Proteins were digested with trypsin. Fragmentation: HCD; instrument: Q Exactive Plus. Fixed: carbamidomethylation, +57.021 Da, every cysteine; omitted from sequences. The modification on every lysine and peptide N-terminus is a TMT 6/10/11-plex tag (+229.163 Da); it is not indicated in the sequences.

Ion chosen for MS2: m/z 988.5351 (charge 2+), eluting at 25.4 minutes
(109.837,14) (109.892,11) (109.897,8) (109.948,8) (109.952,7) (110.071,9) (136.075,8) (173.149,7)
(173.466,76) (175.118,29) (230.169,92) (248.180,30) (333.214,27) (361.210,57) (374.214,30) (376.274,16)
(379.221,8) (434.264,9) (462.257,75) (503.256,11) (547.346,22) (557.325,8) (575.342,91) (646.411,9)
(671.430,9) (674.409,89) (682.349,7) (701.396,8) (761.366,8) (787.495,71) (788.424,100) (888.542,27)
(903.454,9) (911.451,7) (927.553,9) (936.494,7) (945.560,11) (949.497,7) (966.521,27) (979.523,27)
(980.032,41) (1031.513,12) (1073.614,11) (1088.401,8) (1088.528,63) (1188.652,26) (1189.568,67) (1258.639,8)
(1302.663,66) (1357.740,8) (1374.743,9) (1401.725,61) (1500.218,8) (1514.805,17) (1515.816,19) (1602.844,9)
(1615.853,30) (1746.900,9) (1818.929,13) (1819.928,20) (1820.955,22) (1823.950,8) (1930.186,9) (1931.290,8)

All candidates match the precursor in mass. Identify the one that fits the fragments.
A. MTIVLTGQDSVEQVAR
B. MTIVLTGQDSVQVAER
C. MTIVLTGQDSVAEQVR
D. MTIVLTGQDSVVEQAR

Option D.

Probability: 99%
Ion assignments:
  788.424 y7
  230.169 whole tag
  575.342 b3
  674.409 b4
  462.257 b2
  787.495 b5
  1189.568 y11
  1302.663 y12
  1088.528 y10
  1401.725 y13
  361.210 b1
  980.032 parent-17(2+)
  374.214 y3
  1615.853 y15
  175.118 y1
  979.523 parent-18(2+)
  333.214 a1
  888.542 b6
  1188.652 b9
  547.346 a3
  1515.816 y14 13C
  1514.805 y14
  1031.513 y9
  503.256 y4
  1073.614 b8
  945.560 b7
  646.411 a4
  903.454 y8
  927.553 b7-18
  1602.844 b13
  434.264 a2
  1374.743 b11
  557.325 b3-18
  1258.639 b10-17
  701.396 y6